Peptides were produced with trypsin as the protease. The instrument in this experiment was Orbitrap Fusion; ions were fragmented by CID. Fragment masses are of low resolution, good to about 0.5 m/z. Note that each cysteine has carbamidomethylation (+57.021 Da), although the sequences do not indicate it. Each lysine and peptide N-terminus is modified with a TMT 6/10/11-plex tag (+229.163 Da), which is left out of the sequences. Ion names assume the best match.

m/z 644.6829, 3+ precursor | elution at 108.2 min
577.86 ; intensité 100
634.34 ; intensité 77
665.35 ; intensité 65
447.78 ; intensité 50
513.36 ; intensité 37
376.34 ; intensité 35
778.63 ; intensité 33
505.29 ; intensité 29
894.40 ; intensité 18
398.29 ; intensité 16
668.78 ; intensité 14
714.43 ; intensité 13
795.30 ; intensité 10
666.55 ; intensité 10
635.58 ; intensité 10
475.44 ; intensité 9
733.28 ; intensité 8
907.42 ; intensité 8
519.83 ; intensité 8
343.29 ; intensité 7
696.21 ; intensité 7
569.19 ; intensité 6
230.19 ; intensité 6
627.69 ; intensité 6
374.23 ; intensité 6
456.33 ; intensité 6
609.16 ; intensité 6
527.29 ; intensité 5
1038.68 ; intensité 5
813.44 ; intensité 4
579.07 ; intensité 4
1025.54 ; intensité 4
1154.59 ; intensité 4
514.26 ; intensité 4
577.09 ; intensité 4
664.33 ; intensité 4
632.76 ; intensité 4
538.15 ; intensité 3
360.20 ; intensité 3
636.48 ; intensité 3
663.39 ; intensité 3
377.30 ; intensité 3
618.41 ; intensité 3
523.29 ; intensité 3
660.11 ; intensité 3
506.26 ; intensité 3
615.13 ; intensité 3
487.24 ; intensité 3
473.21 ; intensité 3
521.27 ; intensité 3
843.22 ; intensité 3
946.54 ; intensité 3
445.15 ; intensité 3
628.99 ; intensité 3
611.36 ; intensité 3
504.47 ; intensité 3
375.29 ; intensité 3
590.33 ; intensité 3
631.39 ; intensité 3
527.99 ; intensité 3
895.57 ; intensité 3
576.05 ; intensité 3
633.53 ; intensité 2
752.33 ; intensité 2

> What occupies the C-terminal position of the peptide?
Lysine, i.e. K.

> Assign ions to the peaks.
376.34 (y1), 505.29 (y2), 665.35 (y3), 907.42 (y5), 1038.68 (y6), 519.83 (y6++), 374.23 (b2), 795.30 (b6), 398.29 (b6++), 894.40 (b7), 447.78 (b7++), 1025.54 (b8), 513.36 (b8++), 1154.59 (b9), 577.86 (b9++), 634.34 (b10++), 714.43 (b11++), 487.24 (y2-H2O), 778.63 (y4 or b12++), 377.30 (y1 iso1), 506.26 (y2 iso1), 895.57 (b7 iso1)

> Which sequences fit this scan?
GSPPQVVMELCEK
ID confidence: secure, 99%
Competing matches: none

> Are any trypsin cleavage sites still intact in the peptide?
There are none.